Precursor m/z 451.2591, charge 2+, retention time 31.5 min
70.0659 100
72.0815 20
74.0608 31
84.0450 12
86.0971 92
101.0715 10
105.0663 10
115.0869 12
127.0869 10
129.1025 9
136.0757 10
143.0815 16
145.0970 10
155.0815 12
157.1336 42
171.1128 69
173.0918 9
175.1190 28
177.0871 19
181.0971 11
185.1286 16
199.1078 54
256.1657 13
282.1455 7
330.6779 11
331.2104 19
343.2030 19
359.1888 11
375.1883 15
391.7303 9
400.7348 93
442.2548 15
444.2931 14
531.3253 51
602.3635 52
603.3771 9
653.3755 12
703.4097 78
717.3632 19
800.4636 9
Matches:
#1 TPTASIGVR 0.99
Modifications: none; Formula: C38H68N12O13; Share of listed intensity explained: 76%; Backbone bonds with an ion: 7 of 8; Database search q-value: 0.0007; Precursor neutral mass: 900.504 Da; Residues the ladder does not order: G7-V8
Identified fragments:
immonium P: 70.0659
immonium V: 72.0815
a1: 74.0608
immonium L/I: 86.0971
internal TA-CO: 145.0970
internal TA-H2O: 155.0815
a2: 171.1128
internal TA: 173.0918
y1: 175.1190
b2-H2O: 181.0971
b2: 199.1078
b3-H2O: 282.1455
y3: 331.2104
y7-H2O++: 343.2030
y8-H2O++: 391.7303
y8++: 400.7348
precursor-H2O++: 442.2548
y4: 444.2931
y5: 531.3253
y6: 602.3635
y7: 703.4097
y8: 800.4636

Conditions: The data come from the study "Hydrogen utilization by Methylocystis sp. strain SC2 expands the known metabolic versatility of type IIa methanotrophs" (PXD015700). Sampled organism(s): Methylocystis hydrogenophila. Recorded for this sample: strain: SC2; material: cells. The digest was prepared with trypsin. Acquisition was done on Q Exactive.